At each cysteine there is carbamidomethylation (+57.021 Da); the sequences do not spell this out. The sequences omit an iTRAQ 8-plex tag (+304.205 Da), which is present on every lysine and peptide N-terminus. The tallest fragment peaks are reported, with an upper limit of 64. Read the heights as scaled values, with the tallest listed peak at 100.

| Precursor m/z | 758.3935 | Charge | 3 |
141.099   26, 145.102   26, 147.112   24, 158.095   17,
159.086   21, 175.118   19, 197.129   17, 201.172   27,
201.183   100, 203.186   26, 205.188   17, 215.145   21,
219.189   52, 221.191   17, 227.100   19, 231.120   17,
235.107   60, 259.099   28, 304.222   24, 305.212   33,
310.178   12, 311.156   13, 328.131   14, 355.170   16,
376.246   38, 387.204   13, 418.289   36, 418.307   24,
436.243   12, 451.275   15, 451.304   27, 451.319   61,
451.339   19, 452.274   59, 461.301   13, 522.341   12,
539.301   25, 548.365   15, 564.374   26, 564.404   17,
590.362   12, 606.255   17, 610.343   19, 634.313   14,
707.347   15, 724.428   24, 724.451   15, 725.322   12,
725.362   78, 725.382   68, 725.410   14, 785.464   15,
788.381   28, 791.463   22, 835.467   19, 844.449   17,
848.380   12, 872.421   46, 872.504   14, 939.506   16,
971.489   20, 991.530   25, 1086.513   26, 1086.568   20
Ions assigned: 451.319 y(1) +K, 564.404 y(2) +L, 724.428 y(3) +C, 939.506 y(5) +SQ, 452.274 b(1) +F, 539.301 b(2) +S, 610.343 b(3) +A, 725.382 b(4) +D, 971.489 b(6) +FV, 1086.513 b(7) +D, 835.467 y(4)-NH3, 305.212 cleaved tag
ID: FSADFVDFTSQCLK - 0.99
Modifications: only the fixed ones
Monoisotopic mass: 2272.1659 Da
Error: -3.2 ppm
Intensity explained: 24%
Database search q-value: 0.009
Protein match: mitogen-activated protein kinase kinase (Map2k6, A0ABK0M3C5)
Position in protein: 284-297
Order not shown by the fragments: F5-V6, F8-T9, S10-Q11

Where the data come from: This one is from Rattus norvegicus. Proteins were proteolysed with trypsin. The mass spectrometer used for acquisition was TripleTOF 5600.